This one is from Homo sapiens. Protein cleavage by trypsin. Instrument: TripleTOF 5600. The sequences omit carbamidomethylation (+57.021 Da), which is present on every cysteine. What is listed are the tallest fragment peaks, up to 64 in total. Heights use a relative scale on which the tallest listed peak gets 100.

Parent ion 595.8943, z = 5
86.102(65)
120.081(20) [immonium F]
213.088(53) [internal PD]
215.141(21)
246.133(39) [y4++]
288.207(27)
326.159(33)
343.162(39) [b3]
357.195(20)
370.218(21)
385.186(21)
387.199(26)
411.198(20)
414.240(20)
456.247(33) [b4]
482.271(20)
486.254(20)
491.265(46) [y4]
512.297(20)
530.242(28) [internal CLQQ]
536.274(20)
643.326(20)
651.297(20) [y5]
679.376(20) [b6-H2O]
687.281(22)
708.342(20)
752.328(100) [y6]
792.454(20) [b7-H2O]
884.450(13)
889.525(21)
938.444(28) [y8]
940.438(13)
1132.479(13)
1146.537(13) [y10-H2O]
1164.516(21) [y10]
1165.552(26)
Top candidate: DVQLLQLCLQQFPDIPESVTCACLK (90%)
Mods: only the fixed ones; Chemical formula: C129H211N33O41S3; Calculated monoisotopic mass: 2974.4602 Da; Explained intensity: 49%; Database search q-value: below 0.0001; Observed mass: 2974.435 Da